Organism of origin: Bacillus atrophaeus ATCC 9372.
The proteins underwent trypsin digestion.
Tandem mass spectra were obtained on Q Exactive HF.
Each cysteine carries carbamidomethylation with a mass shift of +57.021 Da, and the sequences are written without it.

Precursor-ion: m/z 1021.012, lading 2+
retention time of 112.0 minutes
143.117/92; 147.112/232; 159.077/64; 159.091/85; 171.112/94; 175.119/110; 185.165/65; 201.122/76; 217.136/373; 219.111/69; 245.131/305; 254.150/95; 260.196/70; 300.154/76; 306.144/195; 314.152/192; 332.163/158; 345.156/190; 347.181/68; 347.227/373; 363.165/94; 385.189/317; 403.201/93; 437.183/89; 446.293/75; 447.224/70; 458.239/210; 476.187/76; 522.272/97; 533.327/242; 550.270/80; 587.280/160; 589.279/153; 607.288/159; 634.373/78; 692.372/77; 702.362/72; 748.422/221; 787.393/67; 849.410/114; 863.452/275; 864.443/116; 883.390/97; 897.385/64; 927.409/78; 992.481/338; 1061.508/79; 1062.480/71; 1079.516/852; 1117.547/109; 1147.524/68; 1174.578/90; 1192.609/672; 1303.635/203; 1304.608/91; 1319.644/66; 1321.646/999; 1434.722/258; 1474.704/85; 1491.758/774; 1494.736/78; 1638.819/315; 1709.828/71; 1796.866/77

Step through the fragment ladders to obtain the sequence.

For the precursor at m/z 1021.012 in charge state 2+, the neutral mass is 2040.009 Da.

Reading the y ions from the C-terminus, with water plus a proton (19.018) as the start:
y1 147.112: +128.094 = K
y2 260.196: +113.084 = L/I
y3 347.227: +87.031 = S
y4 446.293: +99.066 = V
y5 533.327: +87.034 = S
y6 634.373: +101.046 = T
y7 748.422: +114.049 = N
y8 863.452: +115.030 = D
y9 992.481: +129.029 = E
y10 1079.516: +87.035 = S
y11 1192.609: +113.093 = L/I
y12 1321.646: +129.037 = E
y13 1434.722: +113.076 = L/I
y14 1491.758: +57.036 = G
y15 1638.819: +147.061 = F
From: last y ion; to: whole peptide (MH+); difference: 402.20 = unidentified residues

b series, N-terminal residue first, counted from a proton (1.007):
b2 245.131: +244.124 = tentatively F + P, or L/I + M, order unknown
b3 332.163: +87.032 = S
b4 403.201: +71.038 = A
b5 550.270: +147.069 = F
b6 607.288: +57.018 = G
b8 849.410: +242.122 = tentatively E + L/I, or K + N, order unknown

These singly charged ions give only part of the sequence: [gap 244.124]SAFGLELSEDNTSVSLK. I and L are not distinguished.

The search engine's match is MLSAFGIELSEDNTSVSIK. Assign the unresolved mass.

The gap of 244.124 is ML, calculated 244.125.
Its calculated mass is 2040.009 Da, and the precursor gives 2040.009.

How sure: 99%
Ion assignments: internal GI-CO at 143.117, y1 at 147.112, internal SA at 159.077, internal GI at 171.112, internal LS at 201.122, a2 at 217.136, internal AF at 219.111, b2 at 245.131, y2 at 260.196, internal GIE at 300.154, internal SAF at 306.144, b3-H2O at 314.152, b3 at 332.163, y3 at 347.227, internal SAFG at 363.165, b4-H2O at 385.189, b4 at 403.201, y4 at 446.293, internal FGIE at 447.224, a5 at 522.272, y5 at 533.327, b5 at 550.270, b6-H2O at 589.279, b6 at 607.288, y6 at 634.373, b7-H2O at 702.362, y7 at 748.422, b8 at 849.410, y8 at 863.452, y9 at 992.481, y10-H2O at 1061.508, y10-NH3 at 1062.480, y10 at 1079.516, y11-H2O at 1174.578, y11 at 1192.609, y12-H2O at 1303.635, y12-NH3 at 1304.608, y12 at 1321.646, y13 at 1434.722, y14-NH3 at 1474.704, y14 at 1491.758, y15 at 1638.819, y16 at 1709.828, y17 at 1796.866